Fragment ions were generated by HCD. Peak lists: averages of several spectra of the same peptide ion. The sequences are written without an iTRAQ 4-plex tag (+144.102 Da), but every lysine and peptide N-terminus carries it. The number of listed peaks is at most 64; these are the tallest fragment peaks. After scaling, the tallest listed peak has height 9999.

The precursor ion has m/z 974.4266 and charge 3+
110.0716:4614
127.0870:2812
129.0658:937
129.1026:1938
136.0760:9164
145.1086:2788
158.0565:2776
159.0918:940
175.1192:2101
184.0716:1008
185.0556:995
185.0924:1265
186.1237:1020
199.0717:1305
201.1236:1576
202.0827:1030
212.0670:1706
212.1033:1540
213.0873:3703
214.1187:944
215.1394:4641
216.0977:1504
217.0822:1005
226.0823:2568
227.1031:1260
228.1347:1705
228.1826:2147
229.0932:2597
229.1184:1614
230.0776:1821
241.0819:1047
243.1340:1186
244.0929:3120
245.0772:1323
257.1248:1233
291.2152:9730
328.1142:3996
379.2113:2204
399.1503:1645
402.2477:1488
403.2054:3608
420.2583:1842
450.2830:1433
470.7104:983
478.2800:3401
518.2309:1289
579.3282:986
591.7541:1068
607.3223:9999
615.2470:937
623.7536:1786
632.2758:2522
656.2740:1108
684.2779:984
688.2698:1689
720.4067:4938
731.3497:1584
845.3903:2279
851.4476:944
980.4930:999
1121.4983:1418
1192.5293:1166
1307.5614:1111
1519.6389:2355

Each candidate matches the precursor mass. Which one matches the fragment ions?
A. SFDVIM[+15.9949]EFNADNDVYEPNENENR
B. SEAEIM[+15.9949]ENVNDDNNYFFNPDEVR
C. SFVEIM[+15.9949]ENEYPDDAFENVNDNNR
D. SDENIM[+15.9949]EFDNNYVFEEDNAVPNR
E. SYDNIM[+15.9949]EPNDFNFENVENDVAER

Option: C; peptide: SFVEIM[+15.9949]ENEYPDDAFENVNDNNR. The counts of b and y ions that match are 3 for A, 1 for B, 14 for C, 1 for D and 1 for E.

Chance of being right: 98%
Labelled peaks:
b4 607.32
Imm-Y 136.08
b5 720.41
int PDD 328.11
y3 403.21
b3 478.28
tag ion 145.11
y5 632.28
y13 1519.64
y7 845.39
b2 379.21
y1 175.12
int PDDA 399.15
y6 731.35
a3 450.28
y9 1121.50
y4 518.23
y10 1192.53
y11 1307.56
a4 579.33
y5-NH3 615.25